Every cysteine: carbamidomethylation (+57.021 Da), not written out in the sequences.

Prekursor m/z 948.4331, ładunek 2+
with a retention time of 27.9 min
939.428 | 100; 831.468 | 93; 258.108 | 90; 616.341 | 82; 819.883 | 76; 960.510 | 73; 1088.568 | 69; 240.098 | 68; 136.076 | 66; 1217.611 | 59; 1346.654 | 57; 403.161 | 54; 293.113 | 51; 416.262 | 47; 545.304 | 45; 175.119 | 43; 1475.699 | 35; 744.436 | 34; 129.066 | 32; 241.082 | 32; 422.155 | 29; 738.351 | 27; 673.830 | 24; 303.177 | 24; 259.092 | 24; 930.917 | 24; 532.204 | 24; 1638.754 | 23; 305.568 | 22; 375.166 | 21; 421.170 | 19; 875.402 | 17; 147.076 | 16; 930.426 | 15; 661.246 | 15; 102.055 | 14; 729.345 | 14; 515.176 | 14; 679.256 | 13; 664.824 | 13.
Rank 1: EQYEEEQESKAELQR
Posterior probability: 99%
Close rivals: -
PTMs: none | Theoretical neutral mass: 1894.8545 Da | Mass error: -1.5 ppm | Bonds covered: 13 of 14 | Protein match: Myosin-2 (Myh2, G3UW82) | Species: Mus musculus | Neutral mass: 1894.852 Da | Order taken from the database: E1-Q2
Labelled peaks: 102.055: a1; 136.076: Imm-Y; 175.119: y1; 240.098: b2-H2O; 241.082: b2-NH3; 258.108: b2; 259.092: int EE; 293.113: int YE; 303.177: y2; 403.161: b3-H2O; 416.262: y3; 421.170: b3; 422.155: int YEE; 532.204: b4-H2O; 545.304: y4; 616.341: y5; 661.246: b5-H2O; 664.824: y11-H2O²⁺; 673.830: y11²⁺; 679.256: b5; 729.345: y12-H2O²⁺; 738.351: y12²⁺; 744.436: y6; 819.883: y13²⁺; 831.468: y7; 875.402: y14-NH3²⁺; 939.428: p-H2O²⁺; 960.510: y8; 1088.568: y9; 1217.611: y10; 1346.654: y11; 1475.699: y12; 1638.754: y13

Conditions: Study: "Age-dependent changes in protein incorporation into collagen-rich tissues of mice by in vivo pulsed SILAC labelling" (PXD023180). The biological material was derived from Mus musculus. Conditions of this sample: treatment: pulsed SILAC heavy lysine diet. Digest: trypsin. Ion dissociation was performed by HCD.